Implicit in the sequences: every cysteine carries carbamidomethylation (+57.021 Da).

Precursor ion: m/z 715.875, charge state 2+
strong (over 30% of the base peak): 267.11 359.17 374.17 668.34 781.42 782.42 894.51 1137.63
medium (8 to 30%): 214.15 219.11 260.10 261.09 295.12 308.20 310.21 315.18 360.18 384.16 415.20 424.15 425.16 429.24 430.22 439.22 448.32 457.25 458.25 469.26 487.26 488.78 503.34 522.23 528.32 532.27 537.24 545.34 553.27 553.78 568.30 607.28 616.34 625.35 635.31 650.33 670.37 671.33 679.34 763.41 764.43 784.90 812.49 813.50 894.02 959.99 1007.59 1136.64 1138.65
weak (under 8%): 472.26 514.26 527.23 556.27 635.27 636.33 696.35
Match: YMELLLPNFYK [very high, 99%]
Mods: none
Molecular formula: C70H103N13O17S
Share of listed intensity explained: 43%
Backbone bonds with an ion: 6 of 10
Taxon: Flavobacterium johnsoniae
Observed mass: 1429.735 Da
Order not shown by the fragments: Y1-M2, P7-N8, F9-K11
Interpreted peaks: 457.25 y_3+ +FYK, 668.34 y_5+ +PN, 781.42 y_6+ +L, 894.51 y_7+ +L, 1007.59 y_8+ +L, 1136.64 y_9+ +E, 295.12 b_2+ +YM, 424.15 b_3+ +E, 537.24 b_4+ +L, 650.33 b_5+ +L, 763.41 b_6+ +L, 625.35 y_10-H2O++, 267.11 a_2+, 359.17 internal PNF, 472.26 internal LPNF, 522.23 internal PNFY

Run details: Sample origin: Flavobacterium johnsoniae. The sample: medium: CYE medium. Digestion enzyme: trypsin. The spectra were recorded on timsTOF Pro.